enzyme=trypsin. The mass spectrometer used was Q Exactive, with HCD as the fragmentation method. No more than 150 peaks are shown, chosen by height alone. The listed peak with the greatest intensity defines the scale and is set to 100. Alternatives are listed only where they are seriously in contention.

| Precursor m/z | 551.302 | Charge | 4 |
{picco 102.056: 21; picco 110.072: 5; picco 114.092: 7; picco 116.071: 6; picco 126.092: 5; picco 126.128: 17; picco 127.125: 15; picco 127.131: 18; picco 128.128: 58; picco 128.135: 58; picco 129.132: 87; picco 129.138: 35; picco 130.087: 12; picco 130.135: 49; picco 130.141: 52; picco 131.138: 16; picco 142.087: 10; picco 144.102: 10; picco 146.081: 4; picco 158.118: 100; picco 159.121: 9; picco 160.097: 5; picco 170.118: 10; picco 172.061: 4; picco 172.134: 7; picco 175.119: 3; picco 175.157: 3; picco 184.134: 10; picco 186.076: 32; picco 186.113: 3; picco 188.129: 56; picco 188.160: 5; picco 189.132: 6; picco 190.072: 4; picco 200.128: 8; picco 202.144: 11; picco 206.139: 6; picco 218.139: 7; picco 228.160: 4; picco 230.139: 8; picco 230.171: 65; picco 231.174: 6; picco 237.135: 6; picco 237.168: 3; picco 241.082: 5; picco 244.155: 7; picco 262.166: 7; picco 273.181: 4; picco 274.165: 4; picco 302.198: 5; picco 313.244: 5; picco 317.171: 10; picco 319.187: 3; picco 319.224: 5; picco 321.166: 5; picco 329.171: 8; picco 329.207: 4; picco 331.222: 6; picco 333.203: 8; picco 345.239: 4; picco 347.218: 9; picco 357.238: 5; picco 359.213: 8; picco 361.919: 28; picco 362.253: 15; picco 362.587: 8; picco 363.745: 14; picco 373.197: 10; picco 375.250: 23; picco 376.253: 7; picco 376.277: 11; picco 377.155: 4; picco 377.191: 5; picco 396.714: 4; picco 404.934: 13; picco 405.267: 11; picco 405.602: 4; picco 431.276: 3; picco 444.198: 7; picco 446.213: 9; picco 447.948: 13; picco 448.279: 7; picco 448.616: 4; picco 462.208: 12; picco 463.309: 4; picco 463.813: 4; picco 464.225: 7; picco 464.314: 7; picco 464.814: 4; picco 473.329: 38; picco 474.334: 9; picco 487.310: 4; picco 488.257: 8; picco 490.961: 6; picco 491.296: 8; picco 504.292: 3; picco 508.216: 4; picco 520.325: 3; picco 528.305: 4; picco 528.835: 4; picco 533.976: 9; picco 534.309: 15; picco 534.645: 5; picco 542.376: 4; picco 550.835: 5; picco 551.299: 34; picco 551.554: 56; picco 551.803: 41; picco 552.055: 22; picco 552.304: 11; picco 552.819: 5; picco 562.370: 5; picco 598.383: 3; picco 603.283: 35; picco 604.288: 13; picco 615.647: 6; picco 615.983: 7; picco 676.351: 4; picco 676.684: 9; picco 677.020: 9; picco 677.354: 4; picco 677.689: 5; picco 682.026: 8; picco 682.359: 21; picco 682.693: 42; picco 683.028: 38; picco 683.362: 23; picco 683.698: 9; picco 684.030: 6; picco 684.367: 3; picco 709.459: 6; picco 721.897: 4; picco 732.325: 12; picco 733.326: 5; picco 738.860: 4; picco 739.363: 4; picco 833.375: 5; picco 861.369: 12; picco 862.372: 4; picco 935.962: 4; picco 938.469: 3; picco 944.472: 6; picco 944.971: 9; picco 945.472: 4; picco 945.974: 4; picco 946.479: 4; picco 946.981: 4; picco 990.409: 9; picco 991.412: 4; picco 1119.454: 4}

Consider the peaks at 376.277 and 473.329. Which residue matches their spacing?
The observed gap, 97.052, agrees with the residue mass of proline (P), 97.053.

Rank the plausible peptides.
{"[TMT6plex]-EEDEEEEK[TMT6plex]PRPK[TMT6plex]": 0.99}

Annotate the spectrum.
y1 376.277
y2 473.329
y2(2+) 237.168
y4(2+) 363.745
y5(2+) 542.376
y5(3+) 361.919
y6(3+) 404.934
y7(3+) 447.948
y8(3+) 490.961
y9(3+) 533.976
b1 359.213
b2 488.257
b3 603.283
b4 732.325
b5 861.369
b6 990.409
b7 1119.454
b8(2+) 738.860
y4-NH3 709.459
y6-NH3(2+) 598.383
a1 331.222
a5 833.375
parent(4+) 551.299
immonium E 102.056
cleaved tag 230.171
reporter 126.128
reporter 127.125
reporter 127.131
reporter 128.128
reporter 128.135
reporter 129.132
reporter 129.138
reporter 130.135
reporter 130.141
reporter 131.138
cleaved tag 13C 231.174
y5(3+) 13C 362.253
y5(3+) 13C2 362.587
y6(3+) 13C 405.267
y6(3+) 13C2 405.602
y7(3+) 13C 448.279
y7(3+) 13C2 448.616
y2 13C 474.334
y8(3+) 13C 491.296
y9(3+) 13C 534.309
y9(3+) 13C2 534.645
parent(4+) 13C 551.554
parent(4+) 13C2 551.803
parent(4+) 13C3 552.055
b3 13C 604.288
b4 13C 733.326
b8(2+) 13C 739.363
b5 13C 862.372
b6 13C 991.412

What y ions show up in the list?
y1, y2, y4, y5, y6, y7, y8 and y9.